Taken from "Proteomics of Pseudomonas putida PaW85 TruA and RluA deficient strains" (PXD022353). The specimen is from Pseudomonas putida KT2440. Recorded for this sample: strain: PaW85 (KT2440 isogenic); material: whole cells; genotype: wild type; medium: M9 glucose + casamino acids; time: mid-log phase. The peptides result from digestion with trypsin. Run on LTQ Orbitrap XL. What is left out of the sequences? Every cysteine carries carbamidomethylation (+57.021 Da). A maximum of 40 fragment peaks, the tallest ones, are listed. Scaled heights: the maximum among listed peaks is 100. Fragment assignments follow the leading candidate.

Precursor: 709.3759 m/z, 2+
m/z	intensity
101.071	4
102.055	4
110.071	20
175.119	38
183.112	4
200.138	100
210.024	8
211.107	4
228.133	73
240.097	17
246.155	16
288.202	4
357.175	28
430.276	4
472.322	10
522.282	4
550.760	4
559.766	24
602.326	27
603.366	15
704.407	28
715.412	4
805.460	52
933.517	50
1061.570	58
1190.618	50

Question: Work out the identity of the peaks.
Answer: [(175.119, "y(1) +R"), (288.202, "y(2) +I"), (472.322, "y(4) +AL"), (603.366, "y(5) +M"), (704.407, "y(6) +T"), (805.460, "y(7) +T"), (933.517, "y(8) +Q"), (1061.570, "y(9) +Q"), (1190.618, "y(10) +E"), (228.133, "b(2) +NL"), (357.175, "b(3) +E"), (522.282, "y(9)-H2O^2"), (211.107, "b(2)-NH3"), (200.138, "a(2)"), (101.071, "imm. Q"), (102.055, "imm. E")]

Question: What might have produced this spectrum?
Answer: NLEQQTTMALIR
Probability correct: 0.99